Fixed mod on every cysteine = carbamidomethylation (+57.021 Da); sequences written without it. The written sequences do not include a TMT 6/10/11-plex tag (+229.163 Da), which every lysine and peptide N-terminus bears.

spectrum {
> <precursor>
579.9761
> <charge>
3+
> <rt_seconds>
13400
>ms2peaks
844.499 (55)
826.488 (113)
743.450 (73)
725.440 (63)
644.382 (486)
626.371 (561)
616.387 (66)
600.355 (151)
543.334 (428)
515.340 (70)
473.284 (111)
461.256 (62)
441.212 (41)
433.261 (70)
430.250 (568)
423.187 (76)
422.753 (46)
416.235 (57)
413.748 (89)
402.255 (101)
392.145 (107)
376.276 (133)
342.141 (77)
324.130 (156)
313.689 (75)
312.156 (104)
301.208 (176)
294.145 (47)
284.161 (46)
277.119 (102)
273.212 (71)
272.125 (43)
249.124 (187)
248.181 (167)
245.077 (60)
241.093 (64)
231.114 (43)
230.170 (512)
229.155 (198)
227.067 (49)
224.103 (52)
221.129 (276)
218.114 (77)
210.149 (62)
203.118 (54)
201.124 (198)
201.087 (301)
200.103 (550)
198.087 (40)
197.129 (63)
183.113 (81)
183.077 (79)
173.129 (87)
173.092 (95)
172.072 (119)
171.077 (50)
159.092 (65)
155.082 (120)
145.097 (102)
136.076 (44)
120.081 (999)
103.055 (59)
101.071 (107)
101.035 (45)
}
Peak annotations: 218.114 [y2 +QA], 301.208 [b1 +A], 430.250 [b2 +E], 543.334 [b3 +L], 644.382 [b4 +T], 743.450 [b5 +V], 844.499 [b6 +T], 200.103 [y2-H2O], 201.087 [y2-NH3], 272.125 [y3-NH3], 626.371 [b4-H2O], 725.440 [b5-H2O], 826.488 [b6-H2O], 273.212 [a1], 402.255 [a2], 515.340 [a3], 616.387 [a4], 145.097 [internal TA-CO], 155.082 [internal TA-H2O], 173.092 [internal TA], 173.129 [internal TV-CO], 183.113 [internal TV-H2O], 201.124 [internal TV], 221.129 [internal TF-CO], 227.067 [internal ED-H2O], 231.114 [internal TF-H2O], 245.077 [internal ED], 249.124 [internal TF], 277.119 [internal FE], 392.145 [internal FED], 101.071 [immonium Q], 120.081 [immonium F], 230.170 [intact tag]
Assignment: AELTVTFEDLTAQA
Certainty: high
Competing matches: nothing close
Formula: C74[13C]4H125N16[15N]O27
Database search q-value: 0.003
Observed mass: 1736.906 Da
Residues whose order the peaks leave open: F7-A12, Q13-A14

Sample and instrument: Source organism: Emiliania huxleyi. The digestion used trypsin. Acquired on Q Exactive HF with HCD.